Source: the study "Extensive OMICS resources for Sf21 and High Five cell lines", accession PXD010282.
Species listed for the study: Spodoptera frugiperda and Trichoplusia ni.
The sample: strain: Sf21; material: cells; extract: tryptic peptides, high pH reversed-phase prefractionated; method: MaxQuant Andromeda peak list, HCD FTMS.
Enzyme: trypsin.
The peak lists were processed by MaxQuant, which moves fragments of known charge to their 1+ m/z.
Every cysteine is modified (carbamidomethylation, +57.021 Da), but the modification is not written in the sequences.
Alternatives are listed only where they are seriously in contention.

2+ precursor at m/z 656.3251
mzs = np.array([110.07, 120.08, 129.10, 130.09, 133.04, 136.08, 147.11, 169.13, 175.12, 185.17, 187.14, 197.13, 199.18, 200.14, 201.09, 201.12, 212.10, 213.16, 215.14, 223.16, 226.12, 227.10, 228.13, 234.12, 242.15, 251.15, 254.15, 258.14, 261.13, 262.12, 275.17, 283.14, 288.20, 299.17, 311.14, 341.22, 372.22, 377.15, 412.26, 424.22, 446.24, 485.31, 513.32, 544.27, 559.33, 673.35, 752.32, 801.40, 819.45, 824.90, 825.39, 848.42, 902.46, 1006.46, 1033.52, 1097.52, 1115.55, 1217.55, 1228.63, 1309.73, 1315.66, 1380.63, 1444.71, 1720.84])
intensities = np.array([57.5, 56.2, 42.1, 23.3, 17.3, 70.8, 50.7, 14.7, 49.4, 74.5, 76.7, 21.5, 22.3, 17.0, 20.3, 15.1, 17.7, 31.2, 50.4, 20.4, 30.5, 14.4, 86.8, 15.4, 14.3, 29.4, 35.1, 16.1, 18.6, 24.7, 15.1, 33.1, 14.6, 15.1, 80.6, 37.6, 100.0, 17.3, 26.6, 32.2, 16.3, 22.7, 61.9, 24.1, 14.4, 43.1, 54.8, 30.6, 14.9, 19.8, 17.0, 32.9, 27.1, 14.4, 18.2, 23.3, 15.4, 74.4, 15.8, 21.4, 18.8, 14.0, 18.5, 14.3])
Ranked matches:
#1 TIMM(ox)M(ox)IINNAK | moderate, 80%
#2 TIM(ox)MM(ox)IINNAK | very low, 20%
Fragment matches for the first candidate: y1+ (147.11), y4+ (446.24), y5+ (559.33), y7+ (819.45), y9+ (1097.52), b2+ (215.14), y1-H2O+ (129.10), y1-NH3+ (130.09), y2-H2O+ (200.14), y2-NH3+ (201.12), y9-CH4SO+ (1033.52), b2-H2O+ (197.13), b7-H2O+ (848.42), a2+ (187.14)